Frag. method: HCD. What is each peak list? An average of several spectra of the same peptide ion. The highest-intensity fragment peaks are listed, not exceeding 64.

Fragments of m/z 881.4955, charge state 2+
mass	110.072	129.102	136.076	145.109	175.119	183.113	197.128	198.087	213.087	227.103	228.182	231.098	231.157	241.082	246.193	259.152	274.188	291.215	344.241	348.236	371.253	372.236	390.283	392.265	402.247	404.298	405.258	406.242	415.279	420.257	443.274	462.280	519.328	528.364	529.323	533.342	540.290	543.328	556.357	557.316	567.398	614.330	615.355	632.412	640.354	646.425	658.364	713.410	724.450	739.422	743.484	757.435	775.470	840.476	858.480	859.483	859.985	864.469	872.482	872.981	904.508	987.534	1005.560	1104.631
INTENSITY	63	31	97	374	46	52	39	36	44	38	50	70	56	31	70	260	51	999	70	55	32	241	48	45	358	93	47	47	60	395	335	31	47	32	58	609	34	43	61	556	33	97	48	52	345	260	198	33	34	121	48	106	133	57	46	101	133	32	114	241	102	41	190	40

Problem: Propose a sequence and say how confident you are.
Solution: (+144.10)-NLANTVTEEILEK(+144.10), 99%

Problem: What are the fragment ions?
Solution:
| m/z | ion |
|---|---|
| 145.11 | intact tag |
| 213.09 | TE-H2O internal |
| 231.10 | TE internal |
| 231.16 | a1+ |
| 259.15 | b1+ |
| 274.19 | y1-NH3+ |
| 291.22 | y1+ |
| 344.24 | a2+ |
| 372.24 | b2+ |
| 402.25 | y2-H2O+ |
| 415.28 | a3+ |
| 420.26 | y2+ |
| 443.27 | b3+ |
| 529.32 | a4+ |
| 533.34 | y3+ |
| 540.29 | b4-NH3+ |
| 557.32 | b4+ |
| 640.35 | b5-H2O+ |
| 646.43 | y4+ |
| 658.36 | b5+ |
| 739.42 | b6-H2O+ |
| 757.44 | b6+ |
| 775.47 | y5+ |
| 840.48 | b7-H2O+ |
| 858.48 | b7+ |
| 872.98 | p-NH3++ |
| 904.51 | y6+ |
| 1005.56 | y7+ |
| 1104.63 | y8+ |

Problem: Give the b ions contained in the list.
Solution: b1, b2, b3, b4, b5, b6 and b7.

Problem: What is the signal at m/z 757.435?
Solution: mz=757.435; ion=b6+; description=the first 6 residues (NLANTV), charge 1+